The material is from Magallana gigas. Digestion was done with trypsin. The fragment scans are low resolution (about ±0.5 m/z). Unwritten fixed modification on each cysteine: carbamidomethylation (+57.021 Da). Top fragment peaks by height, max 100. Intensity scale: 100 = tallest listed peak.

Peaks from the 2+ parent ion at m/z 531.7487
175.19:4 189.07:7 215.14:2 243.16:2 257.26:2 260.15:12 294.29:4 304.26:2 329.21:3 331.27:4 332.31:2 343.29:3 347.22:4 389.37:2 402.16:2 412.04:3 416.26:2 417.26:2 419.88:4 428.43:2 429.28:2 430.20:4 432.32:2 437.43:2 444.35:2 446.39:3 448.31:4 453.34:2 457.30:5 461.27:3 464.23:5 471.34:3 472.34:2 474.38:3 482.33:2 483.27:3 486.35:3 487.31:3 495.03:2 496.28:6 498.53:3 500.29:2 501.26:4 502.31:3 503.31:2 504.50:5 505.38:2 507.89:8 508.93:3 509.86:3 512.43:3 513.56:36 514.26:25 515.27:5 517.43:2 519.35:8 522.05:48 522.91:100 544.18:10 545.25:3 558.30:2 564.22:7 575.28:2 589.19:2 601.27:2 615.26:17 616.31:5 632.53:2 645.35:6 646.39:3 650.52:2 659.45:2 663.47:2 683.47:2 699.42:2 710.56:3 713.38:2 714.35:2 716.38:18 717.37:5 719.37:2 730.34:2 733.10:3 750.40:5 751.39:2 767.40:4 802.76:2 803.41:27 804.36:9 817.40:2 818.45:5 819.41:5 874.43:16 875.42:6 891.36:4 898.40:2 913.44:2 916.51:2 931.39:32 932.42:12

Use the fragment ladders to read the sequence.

The 2+ precursor at m/z 531.7487 corresponds to a neutral mass of 1061.483 Da.

y series (read from the C-terminus; start 19.018, water plus a proton):
y2 294.29: +275.27 = a mass that would fit C(+57.02) + D, or F + K/Q, or K/Q + M(+15.99)
y3 457.30: +163.01 = Y
y4 544.18: +86.88 = S
y5 615.26: +71.08 = A
y6 716.38: +101.12 = T
y7 803.41: +87.03 = S
y8 874.43: +71.02 = A
y9 931.39: +56.96 = G
From the last y ion to the whole peptide (MH+): 131.10 = M

b ladder, starting at 1.007 for a proton, read from the N-terminus:
b2 189.07: +188.06 = a mass that would fit G + M, or S + T
b3 260.15: +71.08 = A
b4 347.22: +87.07 = S
b5 448.31: +101.09 = T
b6 519.35: +71.04 = A

Sequence with mass gaps: MGASTASY<275.27>.

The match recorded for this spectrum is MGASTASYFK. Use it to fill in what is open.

275.27: FK, 275.163 by calculation
The whole peptide comes to 1061.485 Da, against 1061.483 measured.

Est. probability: 0.99
Fragment ions:
b2: 189.07
b3: 260.15
y2: 294.29
b4-H2O: 329.21
b4: 347.22
b5-H2O: 430.20
b5: 448.31
y3: 457.30
b6-H2O: 501.26
b6: 519.35
precursor-H2O^2: 522.91
y4: 544.18
y4+i: 545.25
y5: 615.26
y5+i: 616.31
y6: 716.38
y6+i: 717.37
y7: 803.41
y7+i: 804.36
y8: 874.43
y8+i: 875.42
b9-H2O: 898.40
y9: 931.39
y9+i: 932.42